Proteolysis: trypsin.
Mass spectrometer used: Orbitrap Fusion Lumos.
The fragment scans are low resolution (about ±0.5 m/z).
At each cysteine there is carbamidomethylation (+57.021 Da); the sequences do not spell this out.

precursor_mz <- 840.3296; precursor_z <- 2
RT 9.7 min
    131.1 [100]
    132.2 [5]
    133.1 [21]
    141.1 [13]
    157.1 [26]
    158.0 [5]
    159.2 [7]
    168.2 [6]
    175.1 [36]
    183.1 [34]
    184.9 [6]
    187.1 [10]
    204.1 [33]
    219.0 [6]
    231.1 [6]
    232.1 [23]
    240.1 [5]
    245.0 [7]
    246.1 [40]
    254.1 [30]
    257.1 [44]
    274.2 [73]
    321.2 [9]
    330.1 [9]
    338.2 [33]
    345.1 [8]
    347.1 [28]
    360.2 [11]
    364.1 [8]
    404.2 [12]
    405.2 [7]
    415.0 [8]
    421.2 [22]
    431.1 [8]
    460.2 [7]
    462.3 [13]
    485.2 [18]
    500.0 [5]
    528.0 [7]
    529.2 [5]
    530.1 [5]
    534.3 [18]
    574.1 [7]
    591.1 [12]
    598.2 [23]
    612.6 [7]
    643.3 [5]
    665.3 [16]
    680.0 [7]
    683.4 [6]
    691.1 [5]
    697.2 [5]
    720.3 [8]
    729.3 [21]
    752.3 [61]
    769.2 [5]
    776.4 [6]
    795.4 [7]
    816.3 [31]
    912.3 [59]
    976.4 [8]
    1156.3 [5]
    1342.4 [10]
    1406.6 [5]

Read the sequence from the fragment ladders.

Given a precursor m/z of 840.3296 and a charge of 2+, the neutral mass equals 1678.645 Da.

y series read C-terminus first; origin at water plus a proton (19.018):
y1 175.1: +156.1 = R
y2 338.2: +163.1 = Y
y3 485.2: +147.0 = maybe F, or M(+15.99)
y4 598.2: +113.0 = L/I
y5 729.3: +131.1 = M
y6 816.3: +87.0 = S
y7 976.4: +160.1 = C(+57.02)
y? 1406.6: +430.2 = an unread stretch
MH+ - last y ion: 273.1 = maybe C(+57.02) + L/I, or S + W; order not shown

b fragments, read from the N-terminus, starting with one proton (1.007):
b2 274.2: +273.2 = maybe C(+57.02) + L/I, or S + W; order not shown
b3 345.1: +70.9 = A
b4 460.2: +115.1 = D
b? 1342.4: +882.2 = an unread stretch
From the end of the b ladder to the whole peptide (MH+, less water): 319.2 = maybe R + Y; order not shown

Given the precursor mass, the b ion at 460.2 and the y ion at 976.4 break bonds that are 244.1 apart: maybe D + E, or F + P, or L/I + M, or M(+15.99) + P; order not shown

Partial sequence: [gap 273.2]AD[gap 244.1]CSML[gap 147.0]YR. Each L may be isoleucine.

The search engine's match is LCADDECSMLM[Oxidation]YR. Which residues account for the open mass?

LC[Carbamidomethyl] weighs 273.115, for the gap of 273.2.
DE weighs 244.070, for the gap of 244.1.
M[Oxidation] weighs 147.035, for the gap of 147.0.
Whole peptide: calculated 1678.646 Da, measured 1678.645.

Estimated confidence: 98%
Assignments:
- y1-H2O+, 157.1
- y1+, 175.1
- a2+, 246.1
- b2+, 274.2
- y2+, 338.2
- b3+, 345.1
- b4+, 460.2
- y3+, 485.2
- y4+, 598.2
- y5+, 729.3
- y6+, 816.3
- y7+, 976.4
- b11+, 1342.4
- y11+, 1406.6